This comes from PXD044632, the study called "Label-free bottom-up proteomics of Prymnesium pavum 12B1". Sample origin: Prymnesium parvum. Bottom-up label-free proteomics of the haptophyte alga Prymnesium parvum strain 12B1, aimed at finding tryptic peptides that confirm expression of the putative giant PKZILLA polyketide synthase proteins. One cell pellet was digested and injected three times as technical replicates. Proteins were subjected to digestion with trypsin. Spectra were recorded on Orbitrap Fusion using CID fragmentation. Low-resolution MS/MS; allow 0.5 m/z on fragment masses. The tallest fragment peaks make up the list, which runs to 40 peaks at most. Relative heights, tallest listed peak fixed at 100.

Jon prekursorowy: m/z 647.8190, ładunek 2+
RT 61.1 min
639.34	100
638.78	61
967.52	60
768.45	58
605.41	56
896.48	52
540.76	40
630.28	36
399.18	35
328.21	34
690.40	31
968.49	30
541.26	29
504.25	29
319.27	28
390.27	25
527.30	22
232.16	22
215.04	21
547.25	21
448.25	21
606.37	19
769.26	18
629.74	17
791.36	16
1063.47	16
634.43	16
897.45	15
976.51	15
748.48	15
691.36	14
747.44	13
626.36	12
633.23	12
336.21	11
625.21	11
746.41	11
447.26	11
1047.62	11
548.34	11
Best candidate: DVIAQYTNASGR
Match confidence: 99%
Could also be: n/a
Theoretical neutral mass: 1293.6313 Da | Matched intensity: 67% | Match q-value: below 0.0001 | Precursor neutral mass: 1293.623 Da
Assigned peaks: b2 at 215.04, y2 at 232.16, y3 at 319.27, b3 at 328.21, y4 at 390.27, b4 at 399.18, y5 at 504.25, b5 at 527.30, y10^2+ at 540.76, y6 at 605.41, y6 isotope at 606.37, precursor-H2O^2+ at 638.78, b6 at 690.40, b6 isotope at 691.36, y7 at 768.45, y7 isotope at 769.26, b7 at 791.36, y8 at 896.48, y8 isotope at 897.45, y9 at 967.52, y9 isotope at 968.49, b9 at 976.51, b10 at 1063.47